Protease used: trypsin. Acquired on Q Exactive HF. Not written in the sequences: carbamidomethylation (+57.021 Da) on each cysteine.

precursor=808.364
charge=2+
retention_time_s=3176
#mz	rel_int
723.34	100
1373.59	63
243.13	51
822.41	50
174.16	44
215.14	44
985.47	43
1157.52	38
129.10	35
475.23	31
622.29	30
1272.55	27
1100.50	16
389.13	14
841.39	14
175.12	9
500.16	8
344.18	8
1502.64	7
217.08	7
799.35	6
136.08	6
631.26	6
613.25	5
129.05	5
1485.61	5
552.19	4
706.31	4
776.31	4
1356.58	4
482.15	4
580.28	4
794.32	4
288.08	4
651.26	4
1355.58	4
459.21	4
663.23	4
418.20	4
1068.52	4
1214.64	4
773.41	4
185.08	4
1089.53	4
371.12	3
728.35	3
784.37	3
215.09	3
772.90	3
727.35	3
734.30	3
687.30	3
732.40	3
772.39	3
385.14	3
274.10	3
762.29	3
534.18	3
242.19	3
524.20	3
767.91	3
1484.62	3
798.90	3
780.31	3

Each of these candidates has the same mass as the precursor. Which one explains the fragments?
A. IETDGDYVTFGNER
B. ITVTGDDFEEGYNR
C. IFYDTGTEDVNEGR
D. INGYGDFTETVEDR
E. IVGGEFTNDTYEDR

Best fit: A

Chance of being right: 99%
Fragment assignments:
immonium Y 136.08
y1 175.12
a2 215.14
internal TD 217.08
b2 243.13
internal TDG 274.10
internal DGD 288.08
b3 344.18
internal TDGD 389.13
y3 418.20
b4 459.21
y4 475.23
b6-H2O 613.25
y5 622.29
b6 631.26
y12(2+) 687.30
y6-NH3 706.31
y6 723.34
b7-H2O 776.31
b7 794.32
parent-H2O(2+) 799.35
y7 822.41
y8 985.47
y9 1100.50
y10 1157.52
y11 1272.55
y12-H2O 1355.58
y12-H2O isotope 1356.58
y12 1373.59
y13-H2O 1484.62
y13-NH3 1485.61
y13 1502.64